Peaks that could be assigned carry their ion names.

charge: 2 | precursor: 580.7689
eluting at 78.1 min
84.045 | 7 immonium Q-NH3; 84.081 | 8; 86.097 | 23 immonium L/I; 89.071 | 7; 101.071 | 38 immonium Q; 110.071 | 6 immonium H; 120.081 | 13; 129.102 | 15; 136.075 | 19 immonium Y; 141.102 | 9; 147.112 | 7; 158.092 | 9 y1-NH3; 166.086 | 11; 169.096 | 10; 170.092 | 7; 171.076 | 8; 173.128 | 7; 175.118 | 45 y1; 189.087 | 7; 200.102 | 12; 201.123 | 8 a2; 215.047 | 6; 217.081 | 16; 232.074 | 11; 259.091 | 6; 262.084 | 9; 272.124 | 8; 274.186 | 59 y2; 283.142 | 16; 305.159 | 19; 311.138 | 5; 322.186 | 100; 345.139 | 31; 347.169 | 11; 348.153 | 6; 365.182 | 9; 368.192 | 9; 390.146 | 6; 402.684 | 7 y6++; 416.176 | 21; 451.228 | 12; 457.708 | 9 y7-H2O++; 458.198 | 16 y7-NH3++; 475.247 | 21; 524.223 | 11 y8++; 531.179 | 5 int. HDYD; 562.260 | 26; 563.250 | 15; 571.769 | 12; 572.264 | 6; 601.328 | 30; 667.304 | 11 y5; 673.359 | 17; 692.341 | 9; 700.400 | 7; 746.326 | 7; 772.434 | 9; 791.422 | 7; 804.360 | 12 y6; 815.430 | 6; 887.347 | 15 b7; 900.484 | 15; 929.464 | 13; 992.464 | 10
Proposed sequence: IDQHDYDVR - 0.99
Modified residues: none | Elemental formula: C49H73N15O18 | Calculated monoisotopic mass: 1159.5258 Da | Share of listed intensity explained: 32% | Backbone bonds with an ion: 5 of 8 | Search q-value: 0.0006 | Observed mass: 1159.523 Da

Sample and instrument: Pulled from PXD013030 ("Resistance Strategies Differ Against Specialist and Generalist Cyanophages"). Sample conditions: organism: Synechococcus; treatment: cyanophage infection. Protease for the digest: trypsin. Recorded with HCD fragmentation (instrument: Q Exactive).